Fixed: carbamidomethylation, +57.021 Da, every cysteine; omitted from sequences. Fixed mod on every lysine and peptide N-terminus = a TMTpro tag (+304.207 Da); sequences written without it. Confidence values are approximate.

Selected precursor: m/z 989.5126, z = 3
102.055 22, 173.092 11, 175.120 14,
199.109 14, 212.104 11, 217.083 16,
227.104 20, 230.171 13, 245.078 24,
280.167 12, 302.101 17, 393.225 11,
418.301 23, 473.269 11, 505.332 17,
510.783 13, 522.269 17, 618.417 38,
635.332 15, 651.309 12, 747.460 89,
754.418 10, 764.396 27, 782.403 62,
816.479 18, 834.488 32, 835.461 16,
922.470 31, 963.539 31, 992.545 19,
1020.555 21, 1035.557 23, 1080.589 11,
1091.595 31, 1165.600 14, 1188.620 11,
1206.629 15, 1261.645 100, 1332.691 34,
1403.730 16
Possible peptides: {"LSLESEGANEGATAAPELSALEEAFR": 0.90}
Mods: only the fixed ones
Chemical formula: C121[13C]7H205N31[15N]2O47
Theoretical neutral mass: 2965.4841 Da
Error: +10.7 ppm
Share of listed intensity explained: 72%
Bonds covered: 18 of 25
Source protein: Tubulin polymerization-promoting protein (Tppp, Q7TQD2)
Organism: Mus musculus
Observed mass: 2965.516 Da
Matched peaks: 102.06 is E immonium | 173.09 is int(AT) | 175.12 is y1 | 199.11 is int(PE-CO) | 217.08 is int(ES) | 227.10 is int(PE) | 393.23 is y3 | 418.30 is b1 | 505.33 is b2 | 522.27 is y4 | 618.42 is b3 | 651.31 is y5 | 747.46 is b4 | 764.40 is y6 | 816.48 is b5-H2O | 834.49 is b5 | 922.47 is y8 | 963.54 is b6 | 1020.56 is b7 | 1035.56 is y9 | 1091.60 is b8 | 1188.62 is b9-NH3 | 1261.65 is y11 | 1332.69 is y12 | 1403.73 is y13

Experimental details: organism=Mus musculus. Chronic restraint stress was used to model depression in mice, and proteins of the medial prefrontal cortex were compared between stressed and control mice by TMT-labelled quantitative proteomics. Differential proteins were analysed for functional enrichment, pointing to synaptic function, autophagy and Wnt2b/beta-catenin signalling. Experimental condition: material: medial prefrontal cortex. Peptides were generated by digestion with trypsin. Instrument = Orbitrap Fusion Lumos.